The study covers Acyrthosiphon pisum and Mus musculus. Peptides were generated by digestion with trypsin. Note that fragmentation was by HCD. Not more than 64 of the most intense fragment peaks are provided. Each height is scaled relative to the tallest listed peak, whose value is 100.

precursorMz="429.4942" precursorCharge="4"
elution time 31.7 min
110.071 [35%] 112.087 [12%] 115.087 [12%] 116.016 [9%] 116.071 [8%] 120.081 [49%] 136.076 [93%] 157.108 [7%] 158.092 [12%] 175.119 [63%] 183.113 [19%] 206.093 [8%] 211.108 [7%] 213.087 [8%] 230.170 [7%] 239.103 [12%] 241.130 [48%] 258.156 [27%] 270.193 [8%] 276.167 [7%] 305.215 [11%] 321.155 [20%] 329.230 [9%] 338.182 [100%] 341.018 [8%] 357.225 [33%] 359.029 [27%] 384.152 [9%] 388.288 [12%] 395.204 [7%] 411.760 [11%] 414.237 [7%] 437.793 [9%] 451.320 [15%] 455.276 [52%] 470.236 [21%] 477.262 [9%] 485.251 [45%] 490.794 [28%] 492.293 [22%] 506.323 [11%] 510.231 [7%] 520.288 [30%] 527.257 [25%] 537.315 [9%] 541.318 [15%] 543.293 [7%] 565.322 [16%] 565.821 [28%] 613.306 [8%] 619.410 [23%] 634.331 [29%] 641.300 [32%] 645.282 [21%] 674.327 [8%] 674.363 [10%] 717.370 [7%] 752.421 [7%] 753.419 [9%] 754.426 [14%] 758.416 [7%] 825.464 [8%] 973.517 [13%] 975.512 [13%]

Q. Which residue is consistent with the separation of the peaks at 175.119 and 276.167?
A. Here the gap is 101.048, a match for threonine (T) with its residue mass of 101.048.

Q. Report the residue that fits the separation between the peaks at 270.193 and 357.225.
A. They sit 87.032 apart, and that matches serine (S) (residue mass 87.032).

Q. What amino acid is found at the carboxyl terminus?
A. Residue: arginine (R).

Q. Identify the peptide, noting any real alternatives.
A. RLSYNTASNK(+304.21)TR - almost certain, 99%

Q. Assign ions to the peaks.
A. {"112.087": "R-NH3 immonium", "136.076": "Y immonium", "157.108": "y1-H2O", "158.092": "y1-NH3", "175.119": "y1", "258.156": "y2-H2O", "270.193": "b2", "276.167": "y2", "305.215": "whole tag", "329.230": "a3", "357.225": "b3", "411.760": "y4(2+)", "455.276": "y5(2+)", "490.794": "y6(2+)", "492.293": "a4", "520.288": "b4", "541.318": "y7(2+)", "634.331": "b5", "717.370": "b6-H2O"}

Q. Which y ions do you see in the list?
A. y1, y2, y4, y5, y6 and y7.

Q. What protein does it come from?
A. Large ribosomal subunit protein eL34 (Rpl34, Q9D1R9, Mus musculus), residues 10 to 21.